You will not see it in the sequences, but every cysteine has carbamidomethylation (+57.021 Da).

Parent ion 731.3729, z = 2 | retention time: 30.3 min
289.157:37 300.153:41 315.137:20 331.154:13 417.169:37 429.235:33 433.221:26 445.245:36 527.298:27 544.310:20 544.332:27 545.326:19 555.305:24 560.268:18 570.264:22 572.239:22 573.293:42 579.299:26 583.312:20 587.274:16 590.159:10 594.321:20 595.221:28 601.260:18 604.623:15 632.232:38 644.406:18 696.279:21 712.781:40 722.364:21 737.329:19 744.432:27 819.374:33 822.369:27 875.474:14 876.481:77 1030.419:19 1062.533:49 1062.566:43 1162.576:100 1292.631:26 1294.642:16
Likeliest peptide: AVETGEMTVVGVNR
Confidence: 90%
Could also be: nothing close
Mods: none
Mass error: +1.3 ppm
Protein match: Methylmalonyl-CoA mutase MeaA-like protein (CCNA_03177, A0A0H3CCK3)
Position in protein: 392-405
Stretches of unproven order: A1-E3, T4-E6, T8-V9, G11-V12, N13-R14
Peak identities: 1162.576 [y11]; 573.293 [y11-NH3++]; 300.153 [b3]; 289.157 [y2]; 445.245 [y4]; 429.235 [y8-H2O++]; 744.432 [y7]; 527.298 [y5-NH3]; 722.364 [precursor-H2O++]; 544.310 [y5]; 587.274 [b6]; 875.474 [y8]

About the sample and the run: In terms of species, the sample is from Caulobacter vibrioides NA1000. Sample details: strain: NA1000; material: whole cells. For digestion, trypsin was used. Measurements were performed with timsTOF Pro as the instrument.